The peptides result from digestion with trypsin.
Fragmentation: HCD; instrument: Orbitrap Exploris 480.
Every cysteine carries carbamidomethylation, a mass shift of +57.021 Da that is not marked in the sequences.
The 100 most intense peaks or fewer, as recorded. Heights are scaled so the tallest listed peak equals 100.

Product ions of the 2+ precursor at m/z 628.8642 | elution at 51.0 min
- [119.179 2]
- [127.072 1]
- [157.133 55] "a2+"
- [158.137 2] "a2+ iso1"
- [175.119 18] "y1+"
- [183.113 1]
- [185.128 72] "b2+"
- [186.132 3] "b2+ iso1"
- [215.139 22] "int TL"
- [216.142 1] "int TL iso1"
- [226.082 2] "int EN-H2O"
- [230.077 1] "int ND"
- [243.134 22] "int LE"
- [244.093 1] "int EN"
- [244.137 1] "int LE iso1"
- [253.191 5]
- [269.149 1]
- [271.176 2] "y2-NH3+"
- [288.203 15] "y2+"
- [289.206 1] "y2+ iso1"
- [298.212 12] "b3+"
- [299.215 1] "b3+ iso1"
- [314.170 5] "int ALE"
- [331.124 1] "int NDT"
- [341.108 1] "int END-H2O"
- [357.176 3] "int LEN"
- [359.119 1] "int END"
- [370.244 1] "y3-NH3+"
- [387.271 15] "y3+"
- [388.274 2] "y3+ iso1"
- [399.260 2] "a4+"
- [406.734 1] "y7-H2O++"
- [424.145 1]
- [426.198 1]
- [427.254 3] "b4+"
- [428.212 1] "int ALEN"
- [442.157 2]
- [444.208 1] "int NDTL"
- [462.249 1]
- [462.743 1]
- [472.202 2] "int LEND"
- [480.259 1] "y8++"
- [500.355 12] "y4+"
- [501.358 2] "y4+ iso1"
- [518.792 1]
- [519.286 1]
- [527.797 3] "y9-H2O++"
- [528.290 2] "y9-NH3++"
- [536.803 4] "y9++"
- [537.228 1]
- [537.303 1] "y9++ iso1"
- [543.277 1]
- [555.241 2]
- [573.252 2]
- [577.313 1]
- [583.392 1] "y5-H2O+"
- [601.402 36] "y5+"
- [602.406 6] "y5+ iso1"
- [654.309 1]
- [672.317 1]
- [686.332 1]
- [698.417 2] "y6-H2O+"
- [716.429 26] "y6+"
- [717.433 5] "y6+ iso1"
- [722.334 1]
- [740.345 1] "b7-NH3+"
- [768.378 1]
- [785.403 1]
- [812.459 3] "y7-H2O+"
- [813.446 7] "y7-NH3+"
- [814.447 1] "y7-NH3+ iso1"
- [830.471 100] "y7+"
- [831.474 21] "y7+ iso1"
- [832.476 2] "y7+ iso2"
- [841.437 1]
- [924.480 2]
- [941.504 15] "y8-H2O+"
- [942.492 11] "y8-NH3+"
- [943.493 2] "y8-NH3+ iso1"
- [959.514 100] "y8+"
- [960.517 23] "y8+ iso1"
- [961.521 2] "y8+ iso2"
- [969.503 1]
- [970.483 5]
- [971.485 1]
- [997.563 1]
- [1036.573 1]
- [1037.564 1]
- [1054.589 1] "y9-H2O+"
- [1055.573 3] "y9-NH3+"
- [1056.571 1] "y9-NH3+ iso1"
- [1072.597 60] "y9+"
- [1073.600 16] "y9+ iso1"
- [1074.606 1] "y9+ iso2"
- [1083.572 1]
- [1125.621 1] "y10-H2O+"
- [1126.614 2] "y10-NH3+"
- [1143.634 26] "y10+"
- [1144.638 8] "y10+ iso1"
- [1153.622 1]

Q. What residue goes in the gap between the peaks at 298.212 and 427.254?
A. The spacing comes out at 129.042. That corresponds to glutamate (E), residue mass 129.043.

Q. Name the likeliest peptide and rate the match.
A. LALENDTLVIR (confidence 99%)

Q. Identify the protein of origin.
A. (rape) hypothetical protein (DARMORV10_A01P16470.1, A0A816XR37, Brassica napus), residues 136 to 146; it is shared, with other genes numbering 1.

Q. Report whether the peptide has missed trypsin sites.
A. Missed cleavages: none.

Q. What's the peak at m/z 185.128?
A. The peak at m/z 185.128 is the ion b2+, which here means the first 2 residues (LA), charge 1+.